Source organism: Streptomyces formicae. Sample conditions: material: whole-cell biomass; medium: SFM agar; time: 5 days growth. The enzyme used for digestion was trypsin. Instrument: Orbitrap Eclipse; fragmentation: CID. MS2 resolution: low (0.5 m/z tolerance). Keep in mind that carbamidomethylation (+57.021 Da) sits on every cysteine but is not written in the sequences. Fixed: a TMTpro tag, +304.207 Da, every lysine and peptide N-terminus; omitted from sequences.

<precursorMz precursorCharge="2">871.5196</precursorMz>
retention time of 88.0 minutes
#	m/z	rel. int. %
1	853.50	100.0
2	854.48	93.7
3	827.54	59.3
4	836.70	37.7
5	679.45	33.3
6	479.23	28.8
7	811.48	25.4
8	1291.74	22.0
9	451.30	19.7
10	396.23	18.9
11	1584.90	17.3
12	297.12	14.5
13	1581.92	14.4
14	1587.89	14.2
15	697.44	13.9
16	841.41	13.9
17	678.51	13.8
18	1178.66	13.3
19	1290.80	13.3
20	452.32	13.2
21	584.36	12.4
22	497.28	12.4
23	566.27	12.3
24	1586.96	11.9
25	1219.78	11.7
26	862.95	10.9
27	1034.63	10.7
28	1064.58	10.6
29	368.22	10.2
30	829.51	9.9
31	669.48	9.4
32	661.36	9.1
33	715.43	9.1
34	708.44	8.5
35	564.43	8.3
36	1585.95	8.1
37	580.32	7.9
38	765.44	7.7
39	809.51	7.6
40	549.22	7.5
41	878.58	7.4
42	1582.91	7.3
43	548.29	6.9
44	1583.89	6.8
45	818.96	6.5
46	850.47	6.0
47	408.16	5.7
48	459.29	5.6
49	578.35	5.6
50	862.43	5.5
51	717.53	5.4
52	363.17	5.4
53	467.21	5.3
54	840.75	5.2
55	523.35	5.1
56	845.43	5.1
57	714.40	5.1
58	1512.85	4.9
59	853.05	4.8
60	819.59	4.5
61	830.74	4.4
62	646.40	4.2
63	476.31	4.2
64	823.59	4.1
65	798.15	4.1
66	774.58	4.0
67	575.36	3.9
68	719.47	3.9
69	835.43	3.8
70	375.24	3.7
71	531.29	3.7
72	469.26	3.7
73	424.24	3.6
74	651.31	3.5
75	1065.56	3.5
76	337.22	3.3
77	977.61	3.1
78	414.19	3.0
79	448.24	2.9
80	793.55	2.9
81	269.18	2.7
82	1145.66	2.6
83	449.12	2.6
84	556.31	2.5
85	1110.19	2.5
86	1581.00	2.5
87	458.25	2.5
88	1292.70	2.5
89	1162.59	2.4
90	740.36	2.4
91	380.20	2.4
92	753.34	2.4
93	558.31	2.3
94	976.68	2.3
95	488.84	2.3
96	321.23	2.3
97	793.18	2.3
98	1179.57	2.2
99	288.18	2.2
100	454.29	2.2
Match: FAGQGLWNIK - 99%
Calculated monoisotopic mass: 1741.0172 Da
Precursor error: +4.3 ppm
Share of listed intensity explained: 20%
Neutral mass: 1741.025 Da
Peaks accounted for: a1 424.24, y1 451.30, b1 452.32, b2 523.35, y2 564.43, b3 580.32, y3-NH3 661.36, y3 678.51, b4 708.44, b5 765.44, b6 878.58, y5 977.61, y6 1034.63, b7 1064.58, b7 13C 1065.56, y7-NH3 1145.66, b8 1178.66, b8 13C 1179.57, y8 1219.78, y9 1290.80, b9 1291.74, b9 13C 1292.70